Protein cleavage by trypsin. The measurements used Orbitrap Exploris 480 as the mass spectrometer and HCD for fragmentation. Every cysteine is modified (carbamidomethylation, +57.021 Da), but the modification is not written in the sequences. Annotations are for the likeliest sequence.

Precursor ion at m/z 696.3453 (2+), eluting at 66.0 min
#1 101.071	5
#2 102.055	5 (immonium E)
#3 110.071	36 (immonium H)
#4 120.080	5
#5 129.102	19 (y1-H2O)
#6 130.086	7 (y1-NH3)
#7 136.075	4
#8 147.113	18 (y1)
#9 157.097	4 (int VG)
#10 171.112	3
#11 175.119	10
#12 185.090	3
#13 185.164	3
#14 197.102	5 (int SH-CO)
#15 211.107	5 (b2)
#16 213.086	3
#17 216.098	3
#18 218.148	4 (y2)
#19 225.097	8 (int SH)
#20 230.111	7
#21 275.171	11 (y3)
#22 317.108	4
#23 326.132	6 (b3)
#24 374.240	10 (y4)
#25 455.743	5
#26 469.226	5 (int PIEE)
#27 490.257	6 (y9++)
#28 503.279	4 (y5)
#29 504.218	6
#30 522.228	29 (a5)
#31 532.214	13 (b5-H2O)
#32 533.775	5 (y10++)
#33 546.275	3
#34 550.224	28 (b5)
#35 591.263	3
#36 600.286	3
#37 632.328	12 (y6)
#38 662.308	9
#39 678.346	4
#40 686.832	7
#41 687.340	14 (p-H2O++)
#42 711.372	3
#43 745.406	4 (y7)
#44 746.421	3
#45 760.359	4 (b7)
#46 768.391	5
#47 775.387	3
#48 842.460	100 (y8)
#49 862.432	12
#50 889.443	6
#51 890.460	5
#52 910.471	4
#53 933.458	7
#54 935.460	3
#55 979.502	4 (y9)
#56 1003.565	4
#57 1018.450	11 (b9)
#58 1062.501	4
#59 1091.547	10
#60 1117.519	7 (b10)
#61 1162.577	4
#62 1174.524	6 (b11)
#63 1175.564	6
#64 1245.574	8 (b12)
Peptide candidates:
  LN(-nh3)DSHPIEEVGAK (0.75)
Neutral mass: 1390.676 Da